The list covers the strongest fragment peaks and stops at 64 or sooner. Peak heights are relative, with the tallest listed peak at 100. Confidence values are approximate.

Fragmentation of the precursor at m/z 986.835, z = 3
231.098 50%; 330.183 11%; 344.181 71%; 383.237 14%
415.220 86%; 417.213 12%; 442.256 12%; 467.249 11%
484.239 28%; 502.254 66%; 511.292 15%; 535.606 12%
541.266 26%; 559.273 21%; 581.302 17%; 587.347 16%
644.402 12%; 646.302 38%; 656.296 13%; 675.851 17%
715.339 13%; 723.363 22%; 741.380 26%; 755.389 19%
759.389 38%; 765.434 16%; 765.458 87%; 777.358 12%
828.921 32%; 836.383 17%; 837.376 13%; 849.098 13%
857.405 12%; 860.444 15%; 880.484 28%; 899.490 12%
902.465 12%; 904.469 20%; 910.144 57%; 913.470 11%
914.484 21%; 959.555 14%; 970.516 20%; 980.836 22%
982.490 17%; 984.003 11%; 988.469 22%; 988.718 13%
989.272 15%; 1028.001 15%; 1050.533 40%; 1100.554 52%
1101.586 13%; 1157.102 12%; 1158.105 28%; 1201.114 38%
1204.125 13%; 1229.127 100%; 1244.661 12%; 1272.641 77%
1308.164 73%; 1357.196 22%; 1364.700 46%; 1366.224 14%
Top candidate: TEIASGSITC[Carbamidomethyl]LGIFGTNDQLDPITGHLK
Posterior probability: 90%
Modifications: carbamidomethylation on C10
Elemental formula: C128H208N34O44S
Explained intensity: 59%
Backbone bonds with an ion: 12 of 27
Measured neutral mass: 2957.483 Da
Stretches of unproven order: T1-E2, C10-L11, G12-T16, N17-L20, P22-K28
Matched peaks:
231.098 50% (b2); 330.183 11% (none); 344.181 71% (b3); 383.237 14% (y7++)
415.220 86% (b4); 417.213 12% (none); 442.256 12% (none); 467.249 11% (none)
484.239 28% (b5-H2O); 502.254 66% (b5); 511.292 15% (none); 535.606 12% (none)
541.266 26% (b6-H2O); 559.273 21% (b6); 581.302 17% (none); 587.347 16% (none)
644.402 12% (none); 646.302 38% (b7); 656.296 13% (none); 675.851 17% (y12++)
715.339 13% (none); 723.363 22% (none); 741.380 26% (b8-H2O); 755.389 19% (none)
759.389 38% (b8); 765.434 16% (none); 765.458 87% (y7); 777.358 12% (none)
828.921 32% (none); 836.383 17% (none); 837.376 13% (none); 849.098 13% (none)
857.405 12% (none); 860.444 15% (b9); 880.484 28% (y8); 899.490 12% (none)
902.465 12% (none); 904.469 20% (y17-H2O++); 910.144 57% (none); 913.470 11% (y17++)
914.484 21% (none); 959.555 14% (none); 970.516 20% (none); 980.836 22% (parent-H2O+++)
982.490 17% (none); 984.003 11% (none); 988.469 22% (none); 988.718 13% (none)
989.272 15% (none); 1028.001 15% (none); 1050.533 40% (none); 1100.554 52% (y20++)
1101.586 13% (none); 1157.102 12% (y21++); 1158.105 28% (none); 1201.114 38% (none)
1204.125 13% (none); 1229.127 100% (y23++); 1244.661 12% (none); 1272.641 77% (y24++)
1308.164 73% (y25++); 1357.196 22% (none); 1364.700 46% (y26++); 1366.224 14% (none)

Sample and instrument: Species of origin: Adineta vaga. The sample: material: whole animal soluble protein extract. Protein cleavage by trypsin. Tandem mass spectra were obtained on timsTOF Pro.